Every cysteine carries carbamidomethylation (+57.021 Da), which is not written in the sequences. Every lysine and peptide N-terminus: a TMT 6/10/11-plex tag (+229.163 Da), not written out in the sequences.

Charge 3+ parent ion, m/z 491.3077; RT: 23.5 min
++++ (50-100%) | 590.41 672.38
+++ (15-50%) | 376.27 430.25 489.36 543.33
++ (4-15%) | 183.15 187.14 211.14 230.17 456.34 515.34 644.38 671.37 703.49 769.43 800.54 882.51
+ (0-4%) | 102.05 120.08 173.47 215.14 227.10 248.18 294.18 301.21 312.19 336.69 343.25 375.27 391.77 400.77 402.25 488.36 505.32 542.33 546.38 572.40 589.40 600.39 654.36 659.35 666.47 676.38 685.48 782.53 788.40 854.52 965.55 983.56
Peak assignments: 102.05 is imm(E), 183.15 is PI-CO internal, 187.14 is IT-CO internal, 211.14 is PI internal, 215.14 is IT internal, 227.10 is EP internal, 230.17 is tag ion, 294.18 is PIT-H2O internal, 301.21 is b(1), 312.19 is PIT internal, 376.27 is y(1), 391.77 is y(5)-H2O++, 400.77 is y(5)++, 402.25 is a(2), 430.25 is b(2), 489.36 is y(2), 515.34 is a(3), 543.33 is b(3), 572.40 is y(3)-H2O, 590.41 is y(3), 644.38 is a(4), 654.36 is b(4)-H2O, 672.38 is b(4), 685.48 is y(4)-H2O, 703.49 is y(4), 769.43 is b(5), 782.53 is y(5)-H2O, 800.54 is y(5), 854.52 is a(6), 882.51 is b(6), 965.55 is b(7)-H2O, 983.56 is b(7)
Proposed peptides:
* AEIEPITIK [99%]
Formula: C62[13C]8H120N12[15N]2O19
Error: -3.4 ppm
Intensity explained: 91%
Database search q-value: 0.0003
Measured neutral mass: 1470.901 Da
Residues whose order the peaks leave open: none

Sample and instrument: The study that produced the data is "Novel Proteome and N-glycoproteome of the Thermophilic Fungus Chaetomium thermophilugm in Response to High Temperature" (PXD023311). The biological source of the sample is Thermochaetoides thermophila. Sample conditions: strain: CGMCC 3.17990; material: mycelium; medium: CCM medium; time: 3 days growth; temperature: 30, 50 and 55 °C mixed in one TMT set; fraction: 18. The digest was prepared with trypsin. The spectra come from Q Exactive Plus, and fragmentation was by HCD.